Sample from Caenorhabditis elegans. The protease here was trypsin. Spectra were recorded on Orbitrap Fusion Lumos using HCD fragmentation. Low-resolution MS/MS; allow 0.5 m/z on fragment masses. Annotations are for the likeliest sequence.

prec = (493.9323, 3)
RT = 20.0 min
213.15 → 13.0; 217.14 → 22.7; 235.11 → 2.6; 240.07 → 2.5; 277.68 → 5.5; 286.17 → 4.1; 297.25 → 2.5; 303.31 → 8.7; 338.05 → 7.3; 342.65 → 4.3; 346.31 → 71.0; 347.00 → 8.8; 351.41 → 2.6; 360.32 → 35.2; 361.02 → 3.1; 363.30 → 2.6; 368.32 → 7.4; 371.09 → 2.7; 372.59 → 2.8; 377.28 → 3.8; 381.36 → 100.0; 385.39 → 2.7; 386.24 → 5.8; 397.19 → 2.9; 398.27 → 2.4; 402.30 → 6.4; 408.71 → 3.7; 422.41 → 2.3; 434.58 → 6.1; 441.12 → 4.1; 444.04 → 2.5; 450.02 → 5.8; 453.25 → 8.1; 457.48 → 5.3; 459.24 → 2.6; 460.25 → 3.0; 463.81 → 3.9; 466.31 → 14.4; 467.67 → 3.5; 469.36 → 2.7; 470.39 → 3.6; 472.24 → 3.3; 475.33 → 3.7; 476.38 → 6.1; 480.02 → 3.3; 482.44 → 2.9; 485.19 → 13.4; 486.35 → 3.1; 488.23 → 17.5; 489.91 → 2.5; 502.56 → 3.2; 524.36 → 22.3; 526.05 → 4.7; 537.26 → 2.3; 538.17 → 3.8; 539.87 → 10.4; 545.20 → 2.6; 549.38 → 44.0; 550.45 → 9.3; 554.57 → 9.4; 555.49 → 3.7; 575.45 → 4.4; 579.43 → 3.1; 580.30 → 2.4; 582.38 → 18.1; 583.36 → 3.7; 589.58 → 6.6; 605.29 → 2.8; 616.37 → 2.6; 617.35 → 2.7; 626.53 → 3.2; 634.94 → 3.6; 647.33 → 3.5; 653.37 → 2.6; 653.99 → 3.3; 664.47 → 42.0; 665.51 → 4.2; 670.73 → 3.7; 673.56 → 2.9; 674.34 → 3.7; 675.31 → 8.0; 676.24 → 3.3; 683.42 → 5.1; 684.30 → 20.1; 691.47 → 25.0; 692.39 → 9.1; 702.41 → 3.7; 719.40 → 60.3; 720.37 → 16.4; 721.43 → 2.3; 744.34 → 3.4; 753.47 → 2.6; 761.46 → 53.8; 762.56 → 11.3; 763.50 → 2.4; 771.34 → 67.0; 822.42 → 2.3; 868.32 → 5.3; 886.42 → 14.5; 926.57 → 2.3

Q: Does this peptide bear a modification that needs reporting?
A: No modification to report.

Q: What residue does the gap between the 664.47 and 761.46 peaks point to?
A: Here the gap is 96.99, a match for proline (P) with its residue mass of 97.05.

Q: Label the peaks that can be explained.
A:
ion	m/z
y(6)²⁺	381.36
b(6)	719.40
y(6)	761.46
y(4)	549.38
y(5)	664.47
b(6)²⁺	360.32
b(5)	582.38
precursor-H2O³⁺	488.23
b(6)+i	720.37
b(8)²⁺	466.31
y(6)+i	762.56
b(9)²⁺	539.87
y(4)+i	550.45
y(2)	303.31
b(3)	368.32
y(3)	402.30
y(5)+i	665.51
b(5)+i	583.36
b(4)	469.36

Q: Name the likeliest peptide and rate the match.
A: PNRTLHPDFVQR
Confidence in the match: almost certain